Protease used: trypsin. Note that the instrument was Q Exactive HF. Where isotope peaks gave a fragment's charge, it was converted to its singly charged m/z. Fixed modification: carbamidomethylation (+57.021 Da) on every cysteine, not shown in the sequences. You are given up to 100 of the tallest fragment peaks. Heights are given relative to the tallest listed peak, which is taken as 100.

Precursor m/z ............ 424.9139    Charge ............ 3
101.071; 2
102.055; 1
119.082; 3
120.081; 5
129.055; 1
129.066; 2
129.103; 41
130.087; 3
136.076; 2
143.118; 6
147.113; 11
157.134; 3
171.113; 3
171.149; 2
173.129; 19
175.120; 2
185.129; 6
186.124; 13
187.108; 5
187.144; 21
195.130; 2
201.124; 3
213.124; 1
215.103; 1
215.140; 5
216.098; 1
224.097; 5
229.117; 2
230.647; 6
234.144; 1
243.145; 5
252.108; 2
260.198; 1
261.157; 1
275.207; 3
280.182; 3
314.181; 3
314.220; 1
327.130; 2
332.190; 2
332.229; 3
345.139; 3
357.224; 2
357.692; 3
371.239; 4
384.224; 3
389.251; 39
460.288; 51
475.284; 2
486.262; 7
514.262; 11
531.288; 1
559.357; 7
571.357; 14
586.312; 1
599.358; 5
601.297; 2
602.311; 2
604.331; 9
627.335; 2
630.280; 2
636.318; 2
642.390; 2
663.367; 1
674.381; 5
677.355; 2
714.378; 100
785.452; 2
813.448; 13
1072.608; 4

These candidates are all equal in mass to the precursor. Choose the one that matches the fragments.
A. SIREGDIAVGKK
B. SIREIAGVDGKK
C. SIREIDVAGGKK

Option: C; peptide: SIREIDVAGGKK. b and y ions with a match: 7 for A, 9 for B and 18 for C.

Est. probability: 0.99
Annotated peaks: 147.113 = y1+, 275.207 = y2+, 332.229 = y3+, 389.251 = y4+, 195.130 = y4++, 460.288 = y5+, 230.647 = y5++, 559.357 = y6+, 280.182 = y6++, 674.381 = y7+, 1072.608 = y10+, 201.124 = b2+, 357.224 = b3+, 486.262 = b4+, 599.358 = b5+, 714.378 = b6+, 357.692 = b6++, 813.448 = b7+, 129.103 = y1-H2O+, 130.087 = y1-NH3+, 314.220 = y3-H2O+, 371.239 = y4-H2O+, 173.129 = a2+, 571.357 = a5+, 785.452 = a7+, 101.071 = internal AG-CO, 129.066 = internal AG, 143.118 = internal VA-CO, 171.113 = internal VA, 186.124 = internal GK, 187.108 = internal DV-CO, 215.103 = internal DV, 229.117 = internal ID, 243.145 = internal GGK, 314.181 = internal AGGK, 514.262 = internal REID, 102.055 = immonium E